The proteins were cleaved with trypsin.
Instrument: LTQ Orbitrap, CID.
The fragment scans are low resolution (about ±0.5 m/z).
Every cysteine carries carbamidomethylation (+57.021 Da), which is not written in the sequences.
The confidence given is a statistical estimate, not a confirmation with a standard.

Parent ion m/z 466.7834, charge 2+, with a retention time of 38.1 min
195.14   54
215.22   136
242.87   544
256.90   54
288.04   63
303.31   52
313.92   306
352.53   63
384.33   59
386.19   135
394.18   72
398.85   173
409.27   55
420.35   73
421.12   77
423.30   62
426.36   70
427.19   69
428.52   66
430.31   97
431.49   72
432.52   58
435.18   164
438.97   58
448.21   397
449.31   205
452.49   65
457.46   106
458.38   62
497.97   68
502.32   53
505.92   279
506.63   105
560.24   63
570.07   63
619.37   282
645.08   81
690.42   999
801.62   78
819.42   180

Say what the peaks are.
288.04,y2
435.18,y3
619.37,y5
690.42,y6
819.42,y7
242.87,b2
313.92,b3
645.08,b6
409.27,b4-H2O
215.22,a2
457.46,parent-H2O²⁺

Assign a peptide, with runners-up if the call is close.
IEALAFIR
Match confidence: 0.99

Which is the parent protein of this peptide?
DNA helicase-2/ATP-dependent DNA helicase PcrA (C8U37_11446, A0A2T5IHK1), residues 439 to 446.

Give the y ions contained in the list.
y2, y3, y5, y6 and y7.

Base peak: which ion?
The peak at m/z 690.42 belongs to y6, i.e. the last 6 residues (ALAFIR), charge 1+.

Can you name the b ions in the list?
b2, b3 and b6.